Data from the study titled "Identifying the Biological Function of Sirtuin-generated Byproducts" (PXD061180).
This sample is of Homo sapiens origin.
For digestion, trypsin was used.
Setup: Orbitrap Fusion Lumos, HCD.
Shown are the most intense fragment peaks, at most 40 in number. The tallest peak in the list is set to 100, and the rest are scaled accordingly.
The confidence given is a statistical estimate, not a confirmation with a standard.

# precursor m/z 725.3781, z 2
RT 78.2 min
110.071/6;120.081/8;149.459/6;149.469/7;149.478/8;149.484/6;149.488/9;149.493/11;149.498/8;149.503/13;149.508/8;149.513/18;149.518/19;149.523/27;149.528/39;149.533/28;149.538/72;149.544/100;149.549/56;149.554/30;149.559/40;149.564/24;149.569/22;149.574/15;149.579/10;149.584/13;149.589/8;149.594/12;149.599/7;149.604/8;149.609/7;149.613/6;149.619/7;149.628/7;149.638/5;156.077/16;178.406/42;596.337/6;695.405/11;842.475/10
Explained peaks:
mz,ion
156.077,y1 +H
596.337,b2 +[TMTpro]-YQ
695.405,b3 +V
842.475,b4 +F
110.071,imm. H
120.081,imm. F
Sequence: [TMTpro]-YQVFFFGTH (about even)